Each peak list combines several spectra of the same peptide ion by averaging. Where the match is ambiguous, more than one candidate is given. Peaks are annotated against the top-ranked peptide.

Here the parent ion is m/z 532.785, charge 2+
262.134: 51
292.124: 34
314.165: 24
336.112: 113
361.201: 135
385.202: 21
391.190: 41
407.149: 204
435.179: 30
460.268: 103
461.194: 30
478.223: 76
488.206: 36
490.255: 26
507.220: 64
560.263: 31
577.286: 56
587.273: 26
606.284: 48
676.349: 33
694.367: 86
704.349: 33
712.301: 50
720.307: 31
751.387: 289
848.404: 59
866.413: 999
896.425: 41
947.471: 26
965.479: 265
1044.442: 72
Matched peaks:
mz,ion
262.134,y2 +DK
361.201,y3 +V
460.268,y4 +V
694.367,y6 +YA
751.387,y7 +G
866.413,y8 +D
965.479,y9 +V
314.165,b3 +VVD
704.349,b7
676.349,y6-H2O
848.404,y8-H2O
947.471,y9-H2O
587.273,b6-H2O
292.124,internal GYA
336.112,internal DGY
385.202,internal AVVD
391.190,internal GYAV
407.149,internal DGYA
435.179,internal VDGY
Possible identities:
#1 VVDGYAVVDK - 0.99
Matched intensity: 82%; Order not shown by the fragments: Y5-A6, D9-K10

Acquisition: The sample was taken from Zea mays. The peptide ions were fragmented by CID.